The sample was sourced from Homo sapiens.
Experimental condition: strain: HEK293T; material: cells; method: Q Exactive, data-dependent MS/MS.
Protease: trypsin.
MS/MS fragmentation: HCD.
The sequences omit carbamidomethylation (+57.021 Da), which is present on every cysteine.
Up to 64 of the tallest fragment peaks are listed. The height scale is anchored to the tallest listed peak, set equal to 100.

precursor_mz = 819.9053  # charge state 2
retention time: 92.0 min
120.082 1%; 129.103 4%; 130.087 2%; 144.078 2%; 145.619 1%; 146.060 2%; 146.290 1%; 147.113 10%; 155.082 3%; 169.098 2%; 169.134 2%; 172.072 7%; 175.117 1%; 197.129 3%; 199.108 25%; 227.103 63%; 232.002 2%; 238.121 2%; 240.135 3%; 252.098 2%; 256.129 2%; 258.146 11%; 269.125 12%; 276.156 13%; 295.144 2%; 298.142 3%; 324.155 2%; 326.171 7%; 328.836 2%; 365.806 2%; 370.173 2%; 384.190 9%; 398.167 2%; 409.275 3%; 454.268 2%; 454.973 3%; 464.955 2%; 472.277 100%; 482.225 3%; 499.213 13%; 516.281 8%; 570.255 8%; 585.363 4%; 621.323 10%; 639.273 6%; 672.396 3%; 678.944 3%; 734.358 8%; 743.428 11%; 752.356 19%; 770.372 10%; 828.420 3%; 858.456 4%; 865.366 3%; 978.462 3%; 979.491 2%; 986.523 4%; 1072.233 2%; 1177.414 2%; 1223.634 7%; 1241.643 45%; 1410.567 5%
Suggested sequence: (+43.01)-GAPEPGTQDASIPVEK
Conf.: very strong
Modifications: carbamylation on the N-terminus; Formula: C69H111N19O27; Monoisotopic mass: 1637.7897 Da; Precursor mass error: +3.9 ppm; Intensity explained: 80%; Taxon: Homo sapiens; Precursor neutral mass: 1637.796 Da; Stretches of unproven order: G1-A2, P5-T7, P13-V14
Peak assignments:
ion	m/z
y1+	147.11
y2+	276.16
y4+	472.28
y5+	585.36
y6+	672.40
y7+	743.43
y8+	858.46
y9+	986.52
y12+	1241.64
y12++	621.32
b2+	172.07
b3+	269.13
b4+	398.17
y1-H2O+	129.10
y1-NH3+	130.09
y2-H2O+	258.15
y4-H2O+	454.27
y12-H2O+	1223.63
a2+	144.08
a4+	370.17
PG internal	155.08
AP internal	169.10
PV-CO internal	169.13
PV internal	197.13
PE-CO internal	199.11
PE internal	227.10
PGT-H2O internal	238.12
PGT internal	256.13
APE internal	298.14
PEP internal	324.16
PVE internal	326.17
PGTQ internal	384.19
PEPGT internal	482.23
PGTQD internal	499.21
PGTQDA internal	570.26